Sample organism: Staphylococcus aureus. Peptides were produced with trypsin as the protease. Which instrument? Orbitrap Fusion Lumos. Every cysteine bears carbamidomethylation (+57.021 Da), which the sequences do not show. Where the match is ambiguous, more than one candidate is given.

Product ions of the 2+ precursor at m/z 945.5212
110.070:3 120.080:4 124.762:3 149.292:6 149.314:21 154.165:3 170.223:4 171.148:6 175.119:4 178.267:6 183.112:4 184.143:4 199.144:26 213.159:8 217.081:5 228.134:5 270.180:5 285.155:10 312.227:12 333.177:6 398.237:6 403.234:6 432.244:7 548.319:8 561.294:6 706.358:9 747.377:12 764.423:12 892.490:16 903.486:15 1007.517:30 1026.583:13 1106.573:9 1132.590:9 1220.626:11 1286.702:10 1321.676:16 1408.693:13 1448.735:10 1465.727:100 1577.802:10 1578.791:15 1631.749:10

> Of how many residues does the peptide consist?
17 residues.

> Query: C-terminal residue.
The residue is arginine (R).

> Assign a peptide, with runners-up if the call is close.
#1 VVILGSTNVDQFLTVER [confident]

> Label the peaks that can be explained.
{"1465.727": "y13", "1007.517": "y8", "199.144": "b2", "892.490": "y7", "1321.676": "y11", "1578.791": "y14", "1408.693": "y12", "764.423": "y6", "312.227": "b3", "1220.626": "y10", "1106.573": "y9", "213.159": "internal-VI", "403.234": "y3", "171.148": "a2", "175.119": "y1", "120.080": "Imm-F"}

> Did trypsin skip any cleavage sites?
Zero.

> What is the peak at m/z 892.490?
m/z 892.490 is y7: the last 7 residues (QFLTVER), charge 1+.